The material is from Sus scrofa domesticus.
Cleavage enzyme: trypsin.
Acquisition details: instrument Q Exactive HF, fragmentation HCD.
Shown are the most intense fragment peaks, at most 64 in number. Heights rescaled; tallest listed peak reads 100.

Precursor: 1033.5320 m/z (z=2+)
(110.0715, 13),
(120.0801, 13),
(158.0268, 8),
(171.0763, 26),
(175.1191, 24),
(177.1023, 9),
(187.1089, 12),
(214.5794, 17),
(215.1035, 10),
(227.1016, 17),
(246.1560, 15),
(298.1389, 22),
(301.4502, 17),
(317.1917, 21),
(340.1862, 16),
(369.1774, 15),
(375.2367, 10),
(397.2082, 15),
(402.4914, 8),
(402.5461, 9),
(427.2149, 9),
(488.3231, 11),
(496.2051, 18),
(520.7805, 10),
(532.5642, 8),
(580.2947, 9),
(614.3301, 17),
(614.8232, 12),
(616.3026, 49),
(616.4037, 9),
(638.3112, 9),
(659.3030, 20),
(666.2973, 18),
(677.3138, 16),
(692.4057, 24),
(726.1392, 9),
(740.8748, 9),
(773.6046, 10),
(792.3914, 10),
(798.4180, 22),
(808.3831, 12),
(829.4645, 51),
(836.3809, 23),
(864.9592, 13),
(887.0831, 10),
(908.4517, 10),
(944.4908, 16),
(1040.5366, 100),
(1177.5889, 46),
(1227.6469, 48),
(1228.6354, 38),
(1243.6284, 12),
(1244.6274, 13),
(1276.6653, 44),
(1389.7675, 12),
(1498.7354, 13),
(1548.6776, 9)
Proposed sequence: SYSPELIVHPVLDSPDAAR (near certain)
Formula: C92H144N24O30 | Theoretical neutral mass: 2065.0480 Da | Mass error: +0.7 ppm | Bonds covered: 9 of 18 | Measured neutral mass: 2065.049 Da | Stretches of unproven order: S1-S3, P4-L6, P10-D13, S14-D16
Labelled peaks: [(110.07, "Imm-H"), (175.12, "y1"), (246.16, "y2"), (317.19, "y3"), (340.19, "int(PEL)"), (520.78, "y10²⁺"), (580.29, "y11-H2O²⁺"), (616.30, "y6"), (659.30, "b6-H2O"), (677.31, "b6"), (864.96, "y16²⁺"), (1040.54, "y10"), (1177.59, "y11"), (1276.67, "y12"), (1389.77, "y13")]